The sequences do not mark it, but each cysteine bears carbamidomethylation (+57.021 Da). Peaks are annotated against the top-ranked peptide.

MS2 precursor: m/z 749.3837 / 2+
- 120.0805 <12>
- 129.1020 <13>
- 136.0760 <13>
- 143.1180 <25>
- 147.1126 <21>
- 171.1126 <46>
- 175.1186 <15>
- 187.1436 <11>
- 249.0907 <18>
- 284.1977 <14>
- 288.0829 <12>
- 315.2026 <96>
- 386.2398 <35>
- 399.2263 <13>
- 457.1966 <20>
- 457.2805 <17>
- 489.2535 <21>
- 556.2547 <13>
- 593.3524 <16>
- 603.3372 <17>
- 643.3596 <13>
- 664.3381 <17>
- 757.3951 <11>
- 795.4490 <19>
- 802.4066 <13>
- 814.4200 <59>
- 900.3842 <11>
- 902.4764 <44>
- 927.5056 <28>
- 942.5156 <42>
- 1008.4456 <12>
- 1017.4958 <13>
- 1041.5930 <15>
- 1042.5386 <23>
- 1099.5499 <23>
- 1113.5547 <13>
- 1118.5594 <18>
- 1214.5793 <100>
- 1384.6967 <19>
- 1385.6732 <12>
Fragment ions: y(12) (1214.5793), y(3) (315.2026), y(8) (814.4200), b(2) (171.1126), y(4) (386.2398), y(9) (927.5056), a(2) (143.1180), y(10) (1042.5386), y(11) (1099.5499), y(1) (147.1126), y(14) (1384.6967), y(5) (457.2805), y(13)^2 (664.3381), b(3) (284.1977), b(4) (399.2263), y(1)-H2O (129.1020), y(6) (643.3596), N[+0.9840]GD internal (288.0829), y(7) (757.3951)
Best hit: IGLN[+0.9840]GDLGNWAAPAK
How sure: near certain, 99%
Mods: deamidation on N4
Molecular formula: C67H104N18O21
Intensity explained: 62%
Backbone bonds with an ion: 13 of 14
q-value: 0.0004
Protein match: Xylose isomerase-like TIM barrel domain-containing protein (pRL110428, Q1M5V8)
Residues: 190-204
Organism: Rhizobium johnstonii
Measured neutral mass: 1496.753 Da
Residues whose order the peaks leave open: P13-A14

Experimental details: Protease for the digest: trypsin. Fragmentation was carried out by HCD, with Orbitrap Exploris 480 as the instrument.